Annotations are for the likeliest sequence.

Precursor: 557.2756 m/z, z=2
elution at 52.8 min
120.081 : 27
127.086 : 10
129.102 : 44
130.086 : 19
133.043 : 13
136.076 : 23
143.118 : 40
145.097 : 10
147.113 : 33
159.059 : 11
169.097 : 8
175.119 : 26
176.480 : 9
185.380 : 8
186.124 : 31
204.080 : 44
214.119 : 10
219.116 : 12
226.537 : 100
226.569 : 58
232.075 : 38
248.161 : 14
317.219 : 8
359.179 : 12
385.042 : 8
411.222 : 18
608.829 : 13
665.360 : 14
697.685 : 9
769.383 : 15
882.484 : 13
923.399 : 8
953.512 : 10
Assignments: 147.113 -> y1, 411.222 -> y3, 769.383 -> y6, 882.484 -> y7, 953.512 -> y8, 232.075 -> b2, 129.102 -> y1-H2O, 130.086 -> y1-NH3, 133.043 -> a1, 204.080 -> a2, 136.076 -> Imm-Y
Proposed peptide: C(cam)ALNMLTYK (98%)
Matched intensity: 38% | Bonds covered: 5 of 8 | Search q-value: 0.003 | Precursor neutral mass: 1112.537 Da | Stretches of unproven order: N4-L6, T7-Y8

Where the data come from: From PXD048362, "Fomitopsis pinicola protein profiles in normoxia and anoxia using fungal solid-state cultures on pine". Source organism: Fomitopsis pinicola. The proteins had been digested by trypsin. Mass spectrometer: Orbitrap Exploris 480.